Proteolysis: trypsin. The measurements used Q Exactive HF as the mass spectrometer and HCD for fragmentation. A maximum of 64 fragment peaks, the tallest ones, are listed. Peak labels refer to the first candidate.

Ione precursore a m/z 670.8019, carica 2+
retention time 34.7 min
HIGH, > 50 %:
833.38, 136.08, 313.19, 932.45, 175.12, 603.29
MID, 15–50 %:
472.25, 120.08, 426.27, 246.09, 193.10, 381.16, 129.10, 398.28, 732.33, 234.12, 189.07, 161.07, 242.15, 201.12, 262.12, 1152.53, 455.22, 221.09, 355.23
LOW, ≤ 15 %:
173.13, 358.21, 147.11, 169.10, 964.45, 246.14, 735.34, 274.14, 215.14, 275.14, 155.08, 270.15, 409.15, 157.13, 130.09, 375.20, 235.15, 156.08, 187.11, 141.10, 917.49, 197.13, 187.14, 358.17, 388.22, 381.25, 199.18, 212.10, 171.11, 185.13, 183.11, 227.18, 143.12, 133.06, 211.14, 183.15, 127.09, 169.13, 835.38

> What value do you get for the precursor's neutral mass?
Computed: 1339.589 Da. Method: (m/z − 1.00728) × 2.

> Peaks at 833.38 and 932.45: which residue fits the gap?
The residue mass of valine (V) is 99.07, which matches the gap of 99.07.

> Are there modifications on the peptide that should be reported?
The answer is no.

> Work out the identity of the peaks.
y1+ 175.12; y3+ 375.20; y4+ 472.25; y5+ 603.29; y6+ 732.33; y7+ 833.38; y8+ 932.45; y10+ 1152.53; b2+ 189.07; b3+ 246.09; b4+ 409.15; y3-NH3+ 358.17; y4-NH3+ 455.22; a2+ 161.07; a4+ 381.16; internal PA-CO 141.10; internal PA 169.10; internal VT-CO 173.13; internal VT-H2O 183.11; internal GY-CO 193.10; internal VT 201.12; internal GY 221.09; imm Y 136.08

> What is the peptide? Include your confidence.
GMGYVTEMPAER
Chance of being right: 99%

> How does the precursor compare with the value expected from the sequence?
The computed m/z is 670.8023; the error is therefore -0.6 ppm.